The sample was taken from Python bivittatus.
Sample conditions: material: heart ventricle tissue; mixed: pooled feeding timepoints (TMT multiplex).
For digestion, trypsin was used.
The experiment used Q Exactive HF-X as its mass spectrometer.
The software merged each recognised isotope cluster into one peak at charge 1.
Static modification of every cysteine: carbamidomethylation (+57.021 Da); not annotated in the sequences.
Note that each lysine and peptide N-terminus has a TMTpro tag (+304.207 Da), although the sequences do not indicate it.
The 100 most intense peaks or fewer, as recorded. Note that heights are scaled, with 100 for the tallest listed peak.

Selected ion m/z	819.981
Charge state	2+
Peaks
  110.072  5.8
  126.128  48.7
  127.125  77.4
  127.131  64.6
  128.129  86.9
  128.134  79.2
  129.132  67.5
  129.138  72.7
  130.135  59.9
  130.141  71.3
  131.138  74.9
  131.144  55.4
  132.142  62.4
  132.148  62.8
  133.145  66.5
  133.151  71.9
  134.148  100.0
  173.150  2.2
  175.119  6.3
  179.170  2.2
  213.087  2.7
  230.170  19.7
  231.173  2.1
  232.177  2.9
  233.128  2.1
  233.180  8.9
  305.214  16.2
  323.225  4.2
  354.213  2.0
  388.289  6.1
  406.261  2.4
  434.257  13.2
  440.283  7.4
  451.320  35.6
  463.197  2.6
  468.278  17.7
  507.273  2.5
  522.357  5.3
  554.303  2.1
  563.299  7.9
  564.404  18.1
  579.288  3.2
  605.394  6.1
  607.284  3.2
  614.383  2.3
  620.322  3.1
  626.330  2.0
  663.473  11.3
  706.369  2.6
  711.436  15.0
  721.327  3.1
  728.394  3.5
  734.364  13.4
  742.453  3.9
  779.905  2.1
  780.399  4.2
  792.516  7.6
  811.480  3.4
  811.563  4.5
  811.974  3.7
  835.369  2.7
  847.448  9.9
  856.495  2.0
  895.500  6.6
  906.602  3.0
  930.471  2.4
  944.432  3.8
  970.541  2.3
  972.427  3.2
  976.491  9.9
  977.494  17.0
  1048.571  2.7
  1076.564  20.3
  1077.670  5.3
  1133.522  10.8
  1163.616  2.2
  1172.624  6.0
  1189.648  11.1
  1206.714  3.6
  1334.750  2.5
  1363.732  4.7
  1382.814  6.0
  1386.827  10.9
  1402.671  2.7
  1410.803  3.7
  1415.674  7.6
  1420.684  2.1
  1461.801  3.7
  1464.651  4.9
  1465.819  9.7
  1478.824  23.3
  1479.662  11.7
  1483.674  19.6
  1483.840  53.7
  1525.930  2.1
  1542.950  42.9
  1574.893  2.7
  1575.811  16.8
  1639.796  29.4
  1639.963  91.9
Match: EEGNLEVLK, very strong
PTMs: only the fixed ones
Explained intensity: 67%
From protein: von Willebrand factor (VWF, A0A9F2R5I8)
Protein positions: 229-237
Taxon: Python bivittatus
Residues the ladder does not order: none
Peak labels: y1 = 451.320, y2 = 564.404, y3 = 663.473, y4 = 792.516, b1 = 434.257, b2 = 563.299, b3 = 620.322, b4 = 734.364, b5 = 847.448, b6 = 976.491, a1 = 406.261, a4 = 706.369, intact tag = 305.214, reporter = 126.128, reporter = 127.125, reporter = 127.131, reporter = 128.129, reporter = 128.134, reporter = 129.132, reporter = 129.138, reporter = 130.135, reporter = 130.141, reporter = 131.138, reporter = 131.144, reporter = 132.142, reporter = 132.148, reporter = 133.145, reporter = 133.151, reporter = 134.148